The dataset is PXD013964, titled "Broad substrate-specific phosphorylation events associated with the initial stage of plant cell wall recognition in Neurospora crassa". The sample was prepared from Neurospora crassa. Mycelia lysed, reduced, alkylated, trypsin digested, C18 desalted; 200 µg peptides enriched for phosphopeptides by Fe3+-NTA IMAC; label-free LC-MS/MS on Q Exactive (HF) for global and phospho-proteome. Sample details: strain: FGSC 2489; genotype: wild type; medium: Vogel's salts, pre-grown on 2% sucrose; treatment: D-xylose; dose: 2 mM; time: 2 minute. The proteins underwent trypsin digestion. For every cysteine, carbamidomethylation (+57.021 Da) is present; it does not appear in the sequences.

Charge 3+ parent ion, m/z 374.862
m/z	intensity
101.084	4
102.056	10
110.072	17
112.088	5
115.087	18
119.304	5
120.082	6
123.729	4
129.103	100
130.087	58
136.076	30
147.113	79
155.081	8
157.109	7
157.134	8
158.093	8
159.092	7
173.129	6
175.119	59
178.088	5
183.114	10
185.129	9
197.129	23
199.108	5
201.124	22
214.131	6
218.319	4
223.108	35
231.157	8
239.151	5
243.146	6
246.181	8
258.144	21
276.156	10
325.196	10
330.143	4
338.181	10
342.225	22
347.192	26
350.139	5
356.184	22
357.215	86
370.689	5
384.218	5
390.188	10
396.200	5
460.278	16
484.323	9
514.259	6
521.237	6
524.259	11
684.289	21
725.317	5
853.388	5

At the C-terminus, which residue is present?
Arginine [R].

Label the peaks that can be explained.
{"y1": 175.119, "y2": 338.181, "y3": 524.259, "y4": 684.289, "b2": 214.131, "b3": 342.225, "y1-H2O": 157.109, "y1-NH3": 158.093, "b3-NH3": 325.196, "imm(R-NH3)": 112.088, "imm(Y)": 136.076, "imm(W)": 159.092}

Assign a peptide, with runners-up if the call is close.
RGKPCWYR (fairly confident, 90%); or NKYDAALAEK (doubtful, 5%)

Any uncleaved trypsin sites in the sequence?
Total missed: 1 (after R1).

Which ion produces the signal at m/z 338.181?
At m/z 338.181 the ion is y2, which denotes the last 2 residues (YR), charge 1+.